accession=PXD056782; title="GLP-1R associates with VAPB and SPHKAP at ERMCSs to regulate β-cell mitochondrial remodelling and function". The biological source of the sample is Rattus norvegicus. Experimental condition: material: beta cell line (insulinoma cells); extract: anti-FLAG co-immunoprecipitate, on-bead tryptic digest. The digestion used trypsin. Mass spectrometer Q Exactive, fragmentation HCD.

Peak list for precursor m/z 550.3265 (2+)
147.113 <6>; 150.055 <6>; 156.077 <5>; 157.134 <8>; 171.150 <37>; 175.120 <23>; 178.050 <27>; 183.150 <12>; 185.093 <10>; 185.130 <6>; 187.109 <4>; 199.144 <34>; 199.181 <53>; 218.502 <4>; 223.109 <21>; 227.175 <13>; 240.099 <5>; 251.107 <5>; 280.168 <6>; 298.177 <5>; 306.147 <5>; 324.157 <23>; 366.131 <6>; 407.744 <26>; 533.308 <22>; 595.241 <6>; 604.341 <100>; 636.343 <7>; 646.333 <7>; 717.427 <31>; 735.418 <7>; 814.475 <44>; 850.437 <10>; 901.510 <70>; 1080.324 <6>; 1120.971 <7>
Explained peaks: 157.13 [internal IA-CO] | 171.15 [a2+] | 175.12 [y1+] | 185.09 [internal SP] | 185.13 [internal IA] | 187.11 [internal VS] | 199.14 [b2+] | 280.17 [internal SPI-H2O] | 298.18 [internal SPI] | 407.74 [y8++] | 533.31 [y5+] | 604.34 [y6+] | 717.43 [y7+] | 814.48 [y8+] | 901.51 [y9+]
Proposed sequence: VVSPIATTGVR - 0.99
Modifications: none
Molecular formula: C48H86N14O15
Precursor mass error: -1.1 ppm
Matched intensity: 64%
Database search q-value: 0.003
Neutral mass: 1098.638 Da
Order taken from the database: T7-V10